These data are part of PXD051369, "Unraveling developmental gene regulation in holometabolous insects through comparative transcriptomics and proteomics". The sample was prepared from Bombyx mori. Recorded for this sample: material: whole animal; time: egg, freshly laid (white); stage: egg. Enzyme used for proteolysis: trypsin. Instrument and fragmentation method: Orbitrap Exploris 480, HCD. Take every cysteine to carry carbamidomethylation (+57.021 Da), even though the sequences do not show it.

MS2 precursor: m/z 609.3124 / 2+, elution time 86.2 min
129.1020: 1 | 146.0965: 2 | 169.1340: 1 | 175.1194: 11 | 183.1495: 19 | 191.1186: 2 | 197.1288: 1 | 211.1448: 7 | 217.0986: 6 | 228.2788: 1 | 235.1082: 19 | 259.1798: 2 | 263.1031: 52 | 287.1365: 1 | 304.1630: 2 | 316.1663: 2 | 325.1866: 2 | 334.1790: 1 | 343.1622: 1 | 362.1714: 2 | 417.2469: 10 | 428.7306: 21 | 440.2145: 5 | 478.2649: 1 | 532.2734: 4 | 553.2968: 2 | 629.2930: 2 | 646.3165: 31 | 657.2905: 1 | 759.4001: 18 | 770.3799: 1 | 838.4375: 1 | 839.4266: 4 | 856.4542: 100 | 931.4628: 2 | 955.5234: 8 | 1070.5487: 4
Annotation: y1 +R 175.1194, y2 +E 304.1630, y3 +I 417.2469, y4 +D 532.2734, y5 +N 646.3165, y6 +I 759.4001, y7 +P 856.4542, y7++ 428.7306, y8 +V 955.5234, y8++ 478.2649, y9 +D 1070.5487, b2 +FD 263.1031, b3 +V 362.1714, y2-NH3 287.1365, y5-NH3 629.2930, y7-H2O 838.4375, y7-NH3 839.4266, a2 235.1082, a3 334.1790, internal VP-CO 169.1340, internal PI-CO 183.1495, internal VP 197.1288, internal PI 211.1448, internal PIN 325.1866, internal IND 343.1622, internal PIND 440.2145, internal PINDI 553.2968
Top hit: FDVPINDIER
How sure: 0.99
Other candidates: none
PTMs: none
Elemental formula: C54H84N14O18
Intensity explained: 94%
Bonds covered: 9 of 9
From protein: Ribosomal protein S15A (RpS15A, Q5UAM7)
Position in protein: 79-88
Order not shown by the fragments: none